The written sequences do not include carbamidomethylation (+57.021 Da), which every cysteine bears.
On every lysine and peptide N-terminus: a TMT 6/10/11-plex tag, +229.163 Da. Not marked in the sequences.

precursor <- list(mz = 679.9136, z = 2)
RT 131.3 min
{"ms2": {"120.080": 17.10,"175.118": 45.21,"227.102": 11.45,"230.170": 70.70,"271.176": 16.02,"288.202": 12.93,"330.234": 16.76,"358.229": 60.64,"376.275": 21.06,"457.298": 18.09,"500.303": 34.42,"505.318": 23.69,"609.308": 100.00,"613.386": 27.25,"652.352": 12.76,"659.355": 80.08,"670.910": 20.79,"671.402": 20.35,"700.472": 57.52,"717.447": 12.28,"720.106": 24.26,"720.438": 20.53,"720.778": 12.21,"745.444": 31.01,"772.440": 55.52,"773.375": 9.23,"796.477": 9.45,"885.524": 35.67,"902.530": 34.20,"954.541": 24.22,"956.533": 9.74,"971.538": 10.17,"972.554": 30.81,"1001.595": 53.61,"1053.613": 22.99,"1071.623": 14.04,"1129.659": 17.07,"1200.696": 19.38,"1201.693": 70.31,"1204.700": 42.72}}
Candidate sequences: {"QVSDLISVLR": 0.99}
Elemental formula: C57[13C]4H108N15[15N]O18; Theoretical neutral mass: 1357.8132 Da; Mass error: -0.4 ppm; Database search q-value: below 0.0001; Protein: Probable ATP-dependent RNA helicase DDX5 (DDX5, A0ABI7ZW51); Protein positions: 467-476; Species: Felis catus; Precursor neutral mass: 1357.813 Da; Order taken from the database: S3-D4
Peak assignments: y1 = 175.12, intact tag = 230.17, y2-NH3 = 271.18, y2 = 288.20, a1 = 330.23, b1 = 358.23, b2 = 457.30, b4 = 659.36, precursor-H2O^2+ = 670.91, precursor-NH3^2+ = 671.40, y6 = 700.47, b5 = 772.44, b6 = 885.52, y8 = 902.53, b7-H2O = 954.54, b7 = 972.55, y9 = 1001.60, b8-H2O = 1053.61, b8 = 1071.62

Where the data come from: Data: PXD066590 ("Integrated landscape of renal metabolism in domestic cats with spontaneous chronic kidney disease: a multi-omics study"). Biological source: Felis catus. The sample: material: kidney medulla. The protease used was trypsin. Instrument = Orbitrap Fusion Lumos.